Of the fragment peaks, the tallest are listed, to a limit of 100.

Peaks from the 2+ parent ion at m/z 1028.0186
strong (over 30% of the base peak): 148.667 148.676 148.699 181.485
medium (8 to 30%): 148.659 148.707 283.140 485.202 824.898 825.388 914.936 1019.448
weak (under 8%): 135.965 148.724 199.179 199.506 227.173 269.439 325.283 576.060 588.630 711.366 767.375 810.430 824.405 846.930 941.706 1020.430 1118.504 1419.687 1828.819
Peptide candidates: {"LLPGQSDLLVAHNTWNNY": "low, 60%"}
Measured neutral mass: 2054.023 Da
Annotation:
y16++: 914.94
y8: 1019.45
b7: 711.37
a2: 199.18
y9: 1118.50
b2: 227.17

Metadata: The biological source of the sample is Homo sapiens. The sample: strain: HEK293T; material: cells; genotype: overexpression of FLAG-tagged LARS; extract: anti-FLAG affinity purification, in-gel digest of LARS band. Protein cleavage by trypsin. Instrument | Orbitrap Eclipse.